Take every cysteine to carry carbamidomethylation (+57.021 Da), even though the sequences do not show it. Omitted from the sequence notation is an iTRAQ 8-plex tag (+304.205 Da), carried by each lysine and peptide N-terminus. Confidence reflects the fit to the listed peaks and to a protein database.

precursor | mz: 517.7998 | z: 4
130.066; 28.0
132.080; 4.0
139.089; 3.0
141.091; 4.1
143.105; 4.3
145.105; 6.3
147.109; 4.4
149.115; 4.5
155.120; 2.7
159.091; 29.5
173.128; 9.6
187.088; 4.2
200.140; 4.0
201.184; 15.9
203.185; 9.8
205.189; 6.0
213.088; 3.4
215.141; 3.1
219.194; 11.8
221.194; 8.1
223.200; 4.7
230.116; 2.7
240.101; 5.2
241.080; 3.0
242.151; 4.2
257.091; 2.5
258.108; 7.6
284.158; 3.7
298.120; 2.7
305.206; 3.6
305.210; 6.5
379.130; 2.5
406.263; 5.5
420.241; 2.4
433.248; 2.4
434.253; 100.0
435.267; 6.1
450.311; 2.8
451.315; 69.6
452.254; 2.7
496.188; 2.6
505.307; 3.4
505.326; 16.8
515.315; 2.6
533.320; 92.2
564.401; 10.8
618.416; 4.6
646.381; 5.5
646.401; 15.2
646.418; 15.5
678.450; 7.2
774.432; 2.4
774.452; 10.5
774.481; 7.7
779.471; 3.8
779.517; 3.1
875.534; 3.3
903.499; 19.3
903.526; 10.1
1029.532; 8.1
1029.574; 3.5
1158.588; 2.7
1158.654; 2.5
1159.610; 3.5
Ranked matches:
#1 EVIQEWSLTNIK	0.99
Theoretical neutral mass: 2067.1826 Da
Share of listed intensity explained: 61%
Bonds covered: 8 of 11
Measured neutral mass: 2067.170 Da
Identified fragments:
W immonium 159.091
internal QE 258.108
whole tag 305.210
a1 406.263
b1 434.253
y1 451.315
a2 505.326
b2-H2O 515.315
b2 533.320
y2 564.401
a3 618.416
b3 646.401
y3 678.450
b4 774.452
y5-NH3 875.534
b5 903.499
b7-H2O 1158.588

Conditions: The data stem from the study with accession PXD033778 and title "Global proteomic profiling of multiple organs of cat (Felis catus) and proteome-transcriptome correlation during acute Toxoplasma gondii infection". The sample comes from Felis catus. Sample details: time: 7 days post-infection. Enzyme: trypsin. Note that the instrument was TripleTOF 5600.